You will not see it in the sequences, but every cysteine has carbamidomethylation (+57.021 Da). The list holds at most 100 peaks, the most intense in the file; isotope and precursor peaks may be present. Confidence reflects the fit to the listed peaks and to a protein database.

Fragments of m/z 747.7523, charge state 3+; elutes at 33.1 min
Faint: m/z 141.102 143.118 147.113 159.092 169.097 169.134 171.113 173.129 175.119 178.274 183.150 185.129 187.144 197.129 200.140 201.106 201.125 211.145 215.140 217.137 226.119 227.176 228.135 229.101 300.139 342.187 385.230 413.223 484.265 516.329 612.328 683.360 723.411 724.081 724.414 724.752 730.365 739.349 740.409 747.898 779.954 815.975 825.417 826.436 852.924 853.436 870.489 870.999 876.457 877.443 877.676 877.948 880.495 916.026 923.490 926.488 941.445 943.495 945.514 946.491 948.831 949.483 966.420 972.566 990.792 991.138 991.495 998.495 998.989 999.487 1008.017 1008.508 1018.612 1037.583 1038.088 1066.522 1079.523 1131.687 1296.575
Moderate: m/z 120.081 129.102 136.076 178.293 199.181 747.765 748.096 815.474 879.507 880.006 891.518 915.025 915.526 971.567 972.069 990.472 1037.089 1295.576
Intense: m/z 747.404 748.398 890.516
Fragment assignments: imm(Y) = 136.076, a2 = 141.102, b2 = 169.097, y1 = 175.119, b3 = 300.139, internal PML = 342.187, a4 = 385.230, b4 = 413.223, b5 = 484.265, b6 = 612.328, b7 = 683.360, y12 2+ = 723.411, y19 3+ = 724.081, y19 3+ 13C = 724.414, y19 3+ 13C2 = 724.752, y13 2+ = 779.954, y14 2+ = 815.474, y14 2+ 13C = 815.975, y15-H2O 2+ = 870.489, y15-NH3 2+ = 870.999, y15 2+ = 879.507, y15 2+ 13C = 880.006, y7 = 890.516, y7 13C = 891.518, y16 2+ = 915.025, y16 2+ 13C = 915.526, y16 2+ 13C2 = 916.026, y17 2+ = 971.567, y17 2+ 13C = 972.069, y17 2+ 13C2 = 972.566, y8 = 1018.612, y18 2+ = 1037.089, y18 2+ 13C = 1037.583, y18 2+ 13C2 = 1038.088, y9 = 1131.687
Peptide candidates:
* APMLAQALNEALKPTLQYLR, probability 99%
PTMs: none
Precursor error: -0.0 ppm
Matched intensity: 40%
Bond coverage: 12 of 19
From protein: Modulator of apoptosis 1 (Moap1, Q9ERH6)
Species: Mus musculus
Precursor neutral mass: 2240.235 Da

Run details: The biological source of the sample is Mus musculus. Conditions of this sample: material: chromatoid body from testis; genotype: Smg6 germ-cell conditional knockout (Ngn3-Cre); extract: DDX4 immunoprecipitation (chromatoid body isolation). Cleavage enzyme: trypsin. Instrument = LTQ Orbitrap Elite; fragmentation = HCD.